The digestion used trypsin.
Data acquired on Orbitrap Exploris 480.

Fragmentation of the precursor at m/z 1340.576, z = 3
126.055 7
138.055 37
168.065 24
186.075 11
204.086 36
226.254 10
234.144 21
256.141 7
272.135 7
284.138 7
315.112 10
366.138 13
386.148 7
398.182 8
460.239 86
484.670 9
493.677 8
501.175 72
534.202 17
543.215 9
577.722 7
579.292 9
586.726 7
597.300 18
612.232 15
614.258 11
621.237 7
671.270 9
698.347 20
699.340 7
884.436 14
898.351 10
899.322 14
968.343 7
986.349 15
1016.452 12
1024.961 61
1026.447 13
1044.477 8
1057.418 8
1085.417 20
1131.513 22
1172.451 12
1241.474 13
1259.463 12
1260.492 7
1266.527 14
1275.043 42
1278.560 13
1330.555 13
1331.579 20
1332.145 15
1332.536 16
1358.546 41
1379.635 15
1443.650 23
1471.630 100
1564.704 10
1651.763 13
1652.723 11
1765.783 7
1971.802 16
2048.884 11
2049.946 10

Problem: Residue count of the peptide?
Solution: It contains 36 residues.

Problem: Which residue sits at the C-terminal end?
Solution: K, lysine.

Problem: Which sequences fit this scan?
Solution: RDSC[Carbamidomethyl]GC[Carbamidomethyl]YSVSSVLPGC[Carbamidomethyl]ADPWNSGQTFSC[Carbamidomethyl]SVTHPESK
Est. probability: 99%

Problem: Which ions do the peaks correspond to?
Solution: 234.144 -> y2, 460.239 -> y4, 597.300 -> y5, 698.347 -> y6, 884.436 -> y8, 1044.477 -> y9, 1131.513 -> y10, 1278.560 -> y11, 1379.635 -> y12, 1564.704 -> y14, 1765.783 -> y16, 1024.961 -> y18^2, 1275.043 -> y23^2, 1331.579 -> y24^2, 272.135 -> b2, 899.322 -> b7, 986.349 -> b8, 493.677 -> b8^2, 1085.417 -> b9, 543.215 -> b9^2, 1172.451 -> b10, 586.726 -> b10^2, 1259.463 -> b11, 1358.546 -> b12, 1471.630 -> b13, 1971.802 -> b18, 579.292 -> y5-18, 1016.452 -> y18-17^2, 1266.527 -> y23-17^2, 968.343 -> b8-18, 484.670 -> b8-18^2, 534.202 -> b9-18^2, 577.722 -> b10-18^2, 1241.474 -> b11-18, 621.237 -> b11-18^2, 671.270 -> b12-17^2, 1057.418 -> a9, 1330.555 -> a12, 284.138 -> internal PW, 315.112 -> internal PGC[Carbamidomethyl], 386.148 -> internal PGC[Carbamidomethyl]A, 398.182 -> internal PWN, 501.175 -> internal PGC[Carbamidomethyl]AD

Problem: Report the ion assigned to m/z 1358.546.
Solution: The signal at m/z 1358.546 is annotated b12: the first 12 residues (RDSCGCYSVSSV), charge 1+.

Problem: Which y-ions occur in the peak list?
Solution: y2, y4, y5, y6, y8, y9, y10, y11, y12, y14, y16, y18, y23 and y24.